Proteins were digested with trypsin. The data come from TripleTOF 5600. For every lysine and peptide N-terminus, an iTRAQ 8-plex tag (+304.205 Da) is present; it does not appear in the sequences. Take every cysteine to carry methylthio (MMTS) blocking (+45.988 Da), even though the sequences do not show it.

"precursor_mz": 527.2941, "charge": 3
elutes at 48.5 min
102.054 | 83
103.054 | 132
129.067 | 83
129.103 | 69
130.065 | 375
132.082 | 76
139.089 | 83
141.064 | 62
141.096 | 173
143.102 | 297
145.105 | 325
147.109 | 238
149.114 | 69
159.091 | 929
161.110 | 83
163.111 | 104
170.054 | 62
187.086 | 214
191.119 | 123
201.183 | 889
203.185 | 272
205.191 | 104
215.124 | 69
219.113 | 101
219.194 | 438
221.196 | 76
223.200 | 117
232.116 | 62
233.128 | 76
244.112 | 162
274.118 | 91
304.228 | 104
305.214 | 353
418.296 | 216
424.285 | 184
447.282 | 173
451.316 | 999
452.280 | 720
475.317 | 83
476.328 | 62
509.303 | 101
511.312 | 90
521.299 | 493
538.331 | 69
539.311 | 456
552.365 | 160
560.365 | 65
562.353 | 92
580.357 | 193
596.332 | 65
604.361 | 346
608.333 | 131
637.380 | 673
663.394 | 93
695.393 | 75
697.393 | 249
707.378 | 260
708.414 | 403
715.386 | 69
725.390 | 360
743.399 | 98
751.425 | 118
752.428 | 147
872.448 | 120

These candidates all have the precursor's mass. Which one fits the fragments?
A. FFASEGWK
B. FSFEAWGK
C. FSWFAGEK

Result: C, FSWFAGEK.

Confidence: high
Fragment assignments: y1 (451.32) | y2 (580.36) | y3 (637.38) | y4 (708.41) | b1 (452.28) | b2 (539.31) | b3 (725.39) | y2-H2O (562.35) | b3-H2O (707.38) | a1 (424.29) | a2 (511.31) | a3 (697.39) | FA-CO internal (191.12) | FA internal (219.11) | SW internal (274.12) | imm. E (102.05) | imm. W (159.09) | intact tag (305.21)